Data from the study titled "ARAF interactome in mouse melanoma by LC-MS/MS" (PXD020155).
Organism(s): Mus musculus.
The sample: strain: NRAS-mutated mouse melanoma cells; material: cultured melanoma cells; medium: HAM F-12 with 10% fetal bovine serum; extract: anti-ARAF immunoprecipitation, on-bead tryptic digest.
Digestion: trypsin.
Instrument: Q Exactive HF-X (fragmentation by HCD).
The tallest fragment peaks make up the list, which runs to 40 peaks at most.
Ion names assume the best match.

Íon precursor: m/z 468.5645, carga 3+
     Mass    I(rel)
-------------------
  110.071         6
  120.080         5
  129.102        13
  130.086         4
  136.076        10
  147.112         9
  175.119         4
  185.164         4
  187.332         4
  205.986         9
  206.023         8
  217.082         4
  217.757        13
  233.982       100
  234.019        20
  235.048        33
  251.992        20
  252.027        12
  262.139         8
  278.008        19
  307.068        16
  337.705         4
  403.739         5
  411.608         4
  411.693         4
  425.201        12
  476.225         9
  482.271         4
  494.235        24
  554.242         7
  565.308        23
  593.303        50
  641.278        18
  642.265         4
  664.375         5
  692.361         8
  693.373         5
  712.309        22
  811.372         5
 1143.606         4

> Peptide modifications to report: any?
The answer is no.

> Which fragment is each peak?
y1 +K	147.112
y2 +D	262.139
y3 +Y	425.201
y4 +E	554.242
y5 +S	641.278
y6 +A	712.309
y7 +V	811.372
b4	494.235
b5 +V	593.303
b6 +V	692.361
y1-H2O	129.102
y1-NH3	130.086
b4-H2O	476.225
a5	565.308
a6	664.375
imm(Y)	136.076

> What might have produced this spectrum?
RSYSVVASEYDK
Reliability: 99%

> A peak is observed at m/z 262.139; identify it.
m/z 262.139 is y2: the last 2 residues (DK), charge 1+.

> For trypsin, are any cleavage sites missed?
1 left uncut: after R1.

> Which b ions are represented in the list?
b4, b5 and b6.